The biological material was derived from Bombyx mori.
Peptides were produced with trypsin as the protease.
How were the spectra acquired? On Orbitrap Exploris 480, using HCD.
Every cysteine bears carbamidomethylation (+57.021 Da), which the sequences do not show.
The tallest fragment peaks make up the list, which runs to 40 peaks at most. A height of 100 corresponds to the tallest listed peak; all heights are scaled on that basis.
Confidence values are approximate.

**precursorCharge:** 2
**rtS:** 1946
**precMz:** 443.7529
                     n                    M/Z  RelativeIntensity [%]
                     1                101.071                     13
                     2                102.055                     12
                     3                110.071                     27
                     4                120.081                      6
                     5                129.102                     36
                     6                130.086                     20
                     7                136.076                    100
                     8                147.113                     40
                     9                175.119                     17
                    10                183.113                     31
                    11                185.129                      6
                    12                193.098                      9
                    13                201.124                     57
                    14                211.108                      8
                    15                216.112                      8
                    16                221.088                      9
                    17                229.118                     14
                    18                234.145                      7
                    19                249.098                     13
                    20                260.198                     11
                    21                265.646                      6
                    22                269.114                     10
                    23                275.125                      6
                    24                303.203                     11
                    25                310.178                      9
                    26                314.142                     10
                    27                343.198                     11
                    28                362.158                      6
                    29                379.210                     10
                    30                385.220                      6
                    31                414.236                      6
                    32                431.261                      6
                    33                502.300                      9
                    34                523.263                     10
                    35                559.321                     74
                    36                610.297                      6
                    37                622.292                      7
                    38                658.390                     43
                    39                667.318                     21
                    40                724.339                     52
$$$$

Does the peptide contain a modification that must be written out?
Negative.

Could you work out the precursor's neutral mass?
885.491 Da [(m/z − 1.00728) × 2].

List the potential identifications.
EVVGAQGVK - 0.99

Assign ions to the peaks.
* 101.071 = immonium Q
* 102.055 = a1
* 129.102 = y1-H2O
* 130.086 = y1-NH3
* 147.113 = y1
* 201.124 = a2
* 211.108 = b2-H2O
* 229.118 = b2
* 303.203 = y3
* 310.178 = b3-H2O
* 414.236 = y4-NH3
* 431.261 = y4
* 502.300 = y5
* 559.321 = y6
* 658.390 = y7
Probable co-eluting peptide: YGGSGFGSR/2 at m/z 444.20, with y1 175.119, y5 523.263, y6 610.297, y7 667.318, y8 724.339